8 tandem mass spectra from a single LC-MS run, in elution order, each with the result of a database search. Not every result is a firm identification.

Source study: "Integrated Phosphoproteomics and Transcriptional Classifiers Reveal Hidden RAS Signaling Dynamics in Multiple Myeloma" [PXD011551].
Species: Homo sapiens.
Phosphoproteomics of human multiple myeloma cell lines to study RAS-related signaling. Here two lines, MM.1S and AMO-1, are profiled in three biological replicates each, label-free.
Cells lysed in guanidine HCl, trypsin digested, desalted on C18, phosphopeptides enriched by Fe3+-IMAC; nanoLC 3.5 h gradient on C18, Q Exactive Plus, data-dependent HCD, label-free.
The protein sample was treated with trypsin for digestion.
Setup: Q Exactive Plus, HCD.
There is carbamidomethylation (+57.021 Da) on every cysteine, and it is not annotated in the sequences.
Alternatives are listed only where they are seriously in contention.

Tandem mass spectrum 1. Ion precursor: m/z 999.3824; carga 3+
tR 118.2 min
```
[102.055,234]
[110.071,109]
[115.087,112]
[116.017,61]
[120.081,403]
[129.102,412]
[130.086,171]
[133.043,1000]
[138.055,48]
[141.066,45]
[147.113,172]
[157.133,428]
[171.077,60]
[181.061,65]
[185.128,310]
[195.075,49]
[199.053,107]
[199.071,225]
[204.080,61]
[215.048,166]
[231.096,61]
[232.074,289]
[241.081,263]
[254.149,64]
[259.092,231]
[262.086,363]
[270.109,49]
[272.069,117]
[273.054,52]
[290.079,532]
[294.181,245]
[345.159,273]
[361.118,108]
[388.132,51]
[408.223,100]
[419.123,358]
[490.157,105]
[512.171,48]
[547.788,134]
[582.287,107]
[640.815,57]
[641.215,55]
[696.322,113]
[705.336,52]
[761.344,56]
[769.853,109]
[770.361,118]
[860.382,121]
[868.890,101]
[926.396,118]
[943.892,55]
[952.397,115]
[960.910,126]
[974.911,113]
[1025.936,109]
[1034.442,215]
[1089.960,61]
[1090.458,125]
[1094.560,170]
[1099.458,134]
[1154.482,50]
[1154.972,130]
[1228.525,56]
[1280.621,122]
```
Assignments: 147.113 (y1); 294.181 (y2); 408.223 (y3); 582.287 (y5); 696.322 (y6); 1094.560 (y10); 547.788 (y10 2+); 1280.621 (y12); 640.815 (y12 2+); 705.336 (y13 2+); 769.853 (y14 2+); 185.128 (b2); 345.159 (b3); 129.102 (y1-H2O); 130.086 (y1-NH3); 761.344 (y14-NH3 2+); 868.890 (y16-H3PO4 2+); 926.396 (y17-H3PO4 2+); 157.133 (a2); 361.118 (internal ACE); 388.132 (internal EEE); 419.123 (internal CEE); 490.157 (internal ACEE); 102.055 (imm(E)); 120.081 (imm(F)); 133.043 (imm(C(cam))); 770.361 (y14 2+ isotope)
Proposed peptides:
#1 IACEEEFS(+79.97)DS(+79.97)EEEGEGGRKNSSNFK picked at isotope +1, 99%
PTMs: phosphorylation on S8 and phosphorylation on S10
Calculated mass: 2994.1264 Da
Intensity explained: 55%
Bonds covered: 11 of 24
Source protein: Histone deacetylase 1 (HDAC1, Q13547)
Order taken from the database: I1-A2, E4-E11, G14-E15, G16-K19

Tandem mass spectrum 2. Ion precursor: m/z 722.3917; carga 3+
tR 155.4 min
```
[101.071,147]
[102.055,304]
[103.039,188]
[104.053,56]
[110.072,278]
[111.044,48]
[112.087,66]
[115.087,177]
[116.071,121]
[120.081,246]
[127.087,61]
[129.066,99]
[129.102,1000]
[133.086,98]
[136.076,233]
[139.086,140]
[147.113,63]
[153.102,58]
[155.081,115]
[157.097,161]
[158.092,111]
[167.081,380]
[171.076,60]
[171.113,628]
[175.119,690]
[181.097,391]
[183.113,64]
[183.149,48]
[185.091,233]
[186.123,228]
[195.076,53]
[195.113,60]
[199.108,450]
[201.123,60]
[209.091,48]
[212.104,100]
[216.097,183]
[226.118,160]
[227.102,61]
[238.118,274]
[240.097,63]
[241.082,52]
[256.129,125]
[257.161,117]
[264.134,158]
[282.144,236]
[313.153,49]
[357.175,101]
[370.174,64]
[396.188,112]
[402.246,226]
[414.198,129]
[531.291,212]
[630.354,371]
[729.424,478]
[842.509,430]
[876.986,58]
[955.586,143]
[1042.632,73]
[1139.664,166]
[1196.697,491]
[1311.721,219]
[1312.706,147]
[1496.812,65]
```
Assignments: 175.119 (y1); 402.246 (y3); 531.291 (y4); 630.354 (y5); 729.424 (y6); 842.509 (y7); 955.586 (y8); 1042.632 (y9); 1196.697 (y11); 1311.721 (y12); 199.108 (b2); 414.198 (b4); 158.092 (y1-NH3); 257.161 (y2-NH3); 181.097 (b2-H2O); 282.144 (b3-H2O); 396.188 (b4-H2O); 171.113 (a2); 127.087 (internal GP-CO); 129.066 (internal AG); 155.081 (internal GP); 157.097 (internal PS-CO); 167.081 (internal PS-H2O); 183.113 (internal SL-H2O); 185.091 (internal PS); 186.123 (internal GK); 201.123 (internal SL); 212.104 (internal NP); 216.097 (internal TN); 238.118 (internal PSA-H2O); 256.129 (internal PSA); 313.153 (internal TNP); 357.175 (internal VEQ); 370.174 (internal NPSA); 101.071 (imm(Q)); 102.055 (imm(E)); 112.087 (imm(R-NH3))
Proposed peptides:
#1 PTTNPSAGKDGPSLLVVEQVR, 99%
PTMs: none
Calculated mass: 2164.1488 Da
Mass error: +2.1 ppm
Intensity explained: 68%
Bonds covered: 12 of 20
Source protein: Leucine-rich repeat-containing protein 47 (LRRC47, Q8N1G4)
Order taken from the database: P1-T2, T3-N4, P5-K9, G11-P12, Q19-V20

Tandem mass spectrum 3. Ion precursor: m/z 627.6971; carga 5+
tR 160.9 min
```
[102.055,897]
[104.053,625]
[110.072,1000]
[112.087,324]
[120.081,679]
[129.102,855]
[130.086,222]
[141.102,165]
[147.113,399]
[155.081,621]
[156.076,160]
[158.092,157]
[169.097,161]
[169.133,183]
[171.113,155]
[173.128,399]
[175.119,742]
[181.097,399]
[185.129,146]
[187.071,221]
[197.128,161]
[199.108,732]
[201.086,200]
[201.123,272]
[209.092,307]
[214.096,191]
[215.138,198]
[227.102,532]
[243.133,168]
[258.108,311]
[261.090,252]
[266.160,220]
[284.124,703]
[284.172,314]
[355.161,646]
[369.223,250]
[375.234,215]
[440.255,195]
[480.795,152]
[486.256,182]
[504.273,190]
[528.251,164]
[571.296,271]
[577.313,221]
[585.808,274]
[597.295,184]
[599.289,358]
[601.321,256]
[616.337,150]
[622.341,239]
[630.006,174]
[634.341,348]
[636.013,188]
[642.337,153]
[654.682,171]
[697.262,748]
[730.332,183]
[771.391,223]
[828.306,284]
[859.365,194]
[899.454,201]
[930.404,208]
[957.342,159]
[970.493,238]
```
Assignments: 147.113 (y1); 284.172 (y2); 440.255 (y4); 577.313 (y5); 634.341 (y6); 771.391 (y7); 899.454 (y9); 970.493 (y10); 585.808 (y12 2+); 642.337 (y13 2+); 697.262 (b7); 828.306 (b8); 957.342 (b9); 129.102 (y1-H2O); 130.086 (y1-NH3); 266.160 (y2-H2O); 528.251 (b6-H3PO4); 599.289 (b7-H3PO4); 730.332 (b8-H3PO4); 859.365 (b9-H3PO4); 930.404 (b10-H3PO4); 258.108 (internal GEA); 284.124 (internal EPG); 355.161 (internal PGEA); 102.055 (imm(E)); 104.053 (imm(M)); 110.072 (imm(H)); 112.087 (imm(R-NH3))
Proposed peptides:
#1 RGS(+79.97)TSGAMEAPEPGEALELSLAGAHGHGVHK picked at isotope +1, 35%
#2 RGSTS(+79.97)GAMEAPEPGEALELSLAGAHGHGVHK picked at isotope +1, 35%
#3 RGST(+79.97)SGAMEAPEPGEALELSLAGAHGHGVHK picked at isotope +1, 20%
Source protein: INO80 complex subunit B (INO80B, Q9C086)

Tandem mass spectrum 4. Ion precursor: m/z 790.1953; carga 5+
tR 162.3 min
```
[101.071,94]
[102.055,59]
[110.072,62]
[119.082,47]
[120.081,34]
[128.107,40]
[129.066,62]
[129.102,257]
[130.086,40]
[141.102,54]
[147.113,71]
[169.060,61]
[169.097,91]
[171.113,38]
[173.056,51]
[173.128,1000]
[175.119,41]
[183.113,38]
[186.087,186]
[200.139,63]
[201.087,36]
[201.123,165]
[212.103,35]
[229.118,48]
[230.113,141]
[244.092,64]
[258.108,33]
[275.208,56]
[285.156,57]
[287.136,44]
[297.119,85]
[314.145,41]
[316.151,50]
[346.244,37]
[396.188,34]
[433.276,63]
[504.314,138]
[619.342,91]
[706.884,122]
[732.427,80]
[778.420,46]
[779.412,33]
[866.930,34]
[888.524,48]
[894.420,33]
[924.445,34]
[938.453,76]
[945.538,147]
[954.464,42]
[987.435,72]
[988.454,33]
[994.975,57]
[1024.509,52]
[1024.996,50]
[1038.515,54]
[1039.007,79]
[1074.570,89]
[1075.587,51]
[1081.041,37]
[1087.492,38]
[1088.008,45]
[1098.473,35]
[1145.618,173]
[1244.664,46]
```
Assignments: 147.113 (y1); 275.208 (y2); 346.244 (y3); 433.276 (y4); 504.314 (y5); 619.342 (y6); 732.427 (y7); 888.524 (y9); 945.538 (y10); 1074.570 (y11); 1145.618 (y12); 779.412 (y16 2+); 201.123 (b2); 316.151 (b3); 1087.492 (b22 2+); 129.102 (y1-H2O); 130.086 (y1-NH3); 706.884 (y15-NH3 2+); 183.113 (b2-H2O); 954.464 (b20-H3PO4 2+); 1038.515 (b22-H3PO4 2+); 173.128 (a2); 129.066 (internal GA); 141.102 (internal AP-CO); 169.097 (internal AP); 171.113 (internal AV); 173.056 (internal DG); 186.087 (internal QG); 200.139 (internal AK); 201.087 (internal AE); 212.103 (internal TQ-H2O); 229.118 (internal LD); 230.113 (internal TQ); 244.092 (internal DGA); 258.108 (internal AEG); 285.156 (internal GQV); 287.136 (internal TQG); 314.145 (internal QGQ); 101.071 (imm(Q)); 102.055 (imm(E))
Proposed peptides:
#1 SLDGAAAVDSADRS(+79.97)PRPTSAPAITQGQVAEGGVLDASAKK picked at isotope +2, 50%
#2 SLDGAAAVDSADRSPRPTS(+79.97)APAITQGQVAEGGVLDASAKK picked at isotope +2, 15%
#3 SLDGAAAVDS(+79.97)ADRSPRPTSAPAITQGQVAEGGVLDASAKK picked at isotope +2, 15%
#4 SLDGAAAVDSADRSPRPT(+79.97)SAPAITQGQVAEGGVLDASAKK picked at isotope +2, 10%
Source protein: Protein 4.1 (EPB41, P11171)

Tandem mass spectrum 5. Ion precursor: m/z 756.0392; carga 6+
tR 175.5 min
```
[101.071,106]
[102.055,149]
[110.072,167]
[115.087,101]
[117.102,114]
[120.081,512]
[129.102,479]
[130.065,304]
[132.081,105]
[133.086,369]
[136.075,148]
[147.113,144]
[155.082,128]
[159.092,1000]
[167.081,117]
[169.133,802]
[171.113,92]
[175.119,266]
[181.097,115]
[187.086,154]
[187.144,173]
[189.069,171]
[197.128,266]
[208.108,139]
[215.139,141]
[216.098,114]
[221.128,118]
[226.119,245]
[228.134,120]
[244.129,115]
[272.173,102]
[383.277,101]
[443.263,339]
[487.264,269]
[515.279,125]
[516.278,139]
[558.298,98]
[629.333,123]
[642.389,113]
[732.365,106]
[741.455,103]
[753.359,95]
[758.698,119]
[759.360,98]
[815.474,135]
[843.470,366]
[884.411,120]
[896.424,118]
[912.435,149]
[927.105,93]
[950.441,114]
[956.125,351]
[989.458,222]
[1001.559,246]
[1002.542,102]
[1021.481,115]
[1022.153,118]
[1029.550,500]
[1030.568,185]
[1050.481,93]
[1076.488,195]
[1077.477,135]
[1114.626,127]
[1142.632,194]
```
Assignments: 175.119 (y1); 487.264 (y4); 558.298 (y5); 629.333 (y6); 1076.488 (y10); 912.435 (y16 2+); 383.277 (b3); 843.470 (b7); 1029.550 (b8); 515.279 (b8 2+); 1142.632 (b9); 815.474 (a7); 1001.559 (a8); 216.098 (internal SGA); 226.119 (internal PGA); 228.134 (internal GAV); 244.129 (internal VSG); 101.071 (imm(Q)); 102.055 (imm(E)); 110.072 (imm(H)); 136.075 (imm(Y)); 159.092 (imm(W))
Proposed peptides:
#1 LIRPEYAWIVQPVSGAVYDRPGAS(+79.97)PKRNHDGECTAAPTNR picked at isotope +2, 45%
#2 LIRPEYAWIVQPVSGAVY(+79.97)DRPGASPKRNHDGECTAAPTNR picked at isotope +2, 25%
#3 LIRPEYAWIVQPVS(+79.97)GAVYDRPGASPKRNHDGECTAAPTNR picked at isotope +2, 20%
Source protein: Nuclear pore complex protein Nup160 (NUP160, Q12769)

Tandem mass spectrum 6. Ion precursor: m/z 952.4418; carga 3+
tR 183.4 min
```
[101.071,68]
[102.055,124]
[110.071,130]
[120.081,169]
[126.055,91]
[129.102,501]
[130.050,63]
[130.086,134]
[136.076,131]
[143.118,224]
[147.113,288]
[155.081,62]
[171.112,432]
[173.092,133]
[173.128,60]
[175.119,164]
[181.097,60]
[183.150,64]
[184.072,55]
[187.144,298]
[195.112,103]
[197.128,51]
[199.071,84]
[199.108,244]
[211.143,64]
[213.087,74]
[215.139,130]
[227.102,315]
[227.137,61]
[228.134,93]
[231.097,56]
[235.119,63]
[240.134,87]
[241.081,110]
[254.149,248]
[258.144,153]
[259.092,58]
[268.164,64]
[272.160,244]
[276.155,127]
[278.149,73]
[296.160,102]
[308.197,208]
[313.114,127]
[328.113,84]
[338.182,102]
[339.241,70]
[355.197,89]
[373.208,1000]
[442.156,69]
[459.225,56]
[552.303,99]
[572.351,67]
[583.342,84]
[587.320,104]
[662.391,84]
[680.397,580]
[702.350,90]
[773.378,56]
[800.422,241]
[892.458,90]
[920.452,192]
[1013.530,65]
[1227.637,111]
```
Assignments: 147.113 (y1); 276.155 (y2); 373.208 (y3); 583.342 (y5); 680.397 (y6); 1013.530 (y9); 800.422 (y14 2+); 171.112 (b2); 272.160 (b3); 129.102 (y1-H2O); 130.086 (y1-NH3); 258.144 (y2-H2O); 355.197 (y3-H2O); 662.391 (y6-H2O); 254.149 (b3-H2O); 143.118 (a2); 155.081 (internal AT-H2O); 173.092 (internal AT); 181.097 (internal PT-H2O); 183.150 (internal PL-CO); 187.144 (internal TL-CO); 195.112 (internal PP); 197.128 (internal TL-H2O); 199.108 (internal PT); 211.143 (internal PL); 213.087 (internal DP); 215.139 (internal TL); 227.102 (internal PE); 228.134 (internal LN); 231.097 (internal EE-CO); 241.081 (internal EE-H2O); 259.092 (internal EE); 278.149 (internal PPT-H2O); 296.160 (internal PPT); 308.197 (internal PPL); 459.225 (internal PPTY); 587.320 (internal PPTYK); 102.055 (imm(E)); 120.081 (imm(F)); 136.076 (imm(Y))
Proposed peptides:
#1 VATLNSEEES(+79.97)DPPTYKDAFPPLPEK picked at isotope +1, 65%
#2 VATLNS(+79.97)EEESDPPTYKDAFPPLPEK picked at isotope +1, 20%
Source protein: Vigilin (HDLBP, Q00341)

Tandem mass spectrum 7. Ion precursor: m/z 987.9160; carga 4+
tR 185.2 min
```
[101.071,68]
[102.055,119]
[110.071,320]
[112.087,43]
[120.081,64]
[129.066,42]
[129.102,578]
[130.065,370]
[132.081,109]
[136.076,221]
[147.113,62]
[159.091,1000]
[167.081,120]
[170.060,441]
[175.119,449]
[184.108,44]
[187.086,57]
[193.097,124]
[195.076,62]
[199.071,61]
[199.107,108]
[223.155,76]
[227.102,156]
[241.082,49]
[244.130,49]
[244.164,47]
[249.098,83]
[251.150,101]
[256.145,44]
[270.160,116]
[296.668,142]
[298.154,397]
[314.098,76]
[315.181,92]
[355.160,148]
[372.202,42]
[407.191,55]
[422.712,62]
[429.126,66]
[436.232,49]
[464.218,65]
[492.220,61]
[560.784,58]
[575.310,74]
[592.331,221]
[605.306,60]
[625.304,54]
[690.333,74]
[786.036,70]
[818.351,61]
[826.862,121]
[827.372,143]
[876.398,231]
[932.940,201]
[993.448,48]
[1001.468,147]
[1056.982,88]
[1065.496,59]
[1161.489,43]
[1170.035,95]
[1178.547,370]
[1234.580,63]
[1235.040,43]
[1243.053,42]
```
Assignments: 175.119 (y1); 592.331 (y4); 296.668 (y4 2+); 422.712 (y6 2+); 560.784 (y8 2+); 625.304 (y9 2+); 826.862 (y12 2+); 876.398 (y13 2+); 932.940 (y14 2+); 1001.468 (y15 2+); 1065.496 (y16 2+); 1178.547 (y18 2+); 786.036 (y18 3+); 315.181 (b2); 372.202 (b3); 690.333 (y5-NH3); 818.351 (y12-NH3 2+); 1056.982 (y16-NH3 2+); 1170.035 (y18-NH3 2+); 298.154 (b2-NH3); 199.107 (internal EP-CO); 223.155 (internal HL-CO); 227.102 (internal EP); 251.150 (internal HL); 355.160 (internal PEQ); 492.220 (internal PEQH); 605.306 (internal PEQHL); 101.071 (imm(Q)); 102.055 (imm(E)); 110.071 (imm(H)); 112.087 (imm(R-NH3)); 120.081 (imm(F)); 136.076 (imm(Y)); 159.091 (imm(W))
Proposed peptides:
#1 WKGYDS(+79.97)EDDTWEPEQHLVNCEEYIHDFNRR picked at isotope +1, 55%
#2 WKGYDSEDDT(+79.97)WEPEQHLVNCEEYIHDFNRR picked at isotope +1, 20%
#3 WKGY(+79.97)DSEDDTWEPEQHLVNCEEYIHDFNRR picked at isotope +1, 15%
Source protein: Chromodomain Y-like protein (CDYL, Q9Y232)

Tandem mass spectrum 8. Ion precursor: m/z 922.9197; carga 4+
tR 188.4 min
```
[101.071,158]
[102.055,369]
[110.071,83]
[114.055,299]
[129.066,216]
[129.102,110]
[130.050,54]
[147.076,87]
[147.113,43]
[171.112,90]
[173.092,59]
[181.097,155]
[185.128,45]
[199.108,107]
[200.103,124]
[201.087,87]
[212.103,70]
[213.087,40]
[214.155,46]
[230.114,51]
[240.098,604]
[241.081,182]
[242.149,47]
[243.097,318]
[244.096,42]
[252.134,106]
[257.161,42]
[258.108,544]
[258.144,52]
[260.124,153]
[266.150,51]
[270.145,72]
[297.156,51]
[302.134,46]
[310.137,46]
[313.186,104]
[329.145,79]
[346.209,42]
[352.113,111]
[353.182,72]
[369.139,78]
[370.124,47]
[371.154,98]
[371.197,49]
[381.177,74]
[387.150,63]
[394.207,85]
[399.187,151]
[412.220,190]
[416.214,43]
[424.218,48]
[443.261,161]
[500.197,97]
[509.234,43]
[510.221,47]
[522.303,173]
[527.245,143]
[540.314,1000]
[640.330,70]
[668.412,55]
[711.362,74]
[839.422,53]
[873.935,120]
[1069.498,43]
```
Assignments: 147.113 (y1); 129.102 (y1-H2O); 839.422 (y7-NH3); 102.055 (a1); 199.108 (a2); 101.071 (imm(Q)); 110.071 (imm(H))
Proposed peptides:
#1 EPQEQELQQQHWEQHEEYQKAENPEQQLK, 15%
#2 TAATVFS(+79.97)KSFEQVSGVTVPHN(+0.98)PSSAVGCGAGTDANR picked at isotope +1, 10%
#3 TAATVFS(+79.97)KSFEQVSGVTVPHNPSSAVGCGAGTDAN(+0.98)R picked at isotope +1, 5%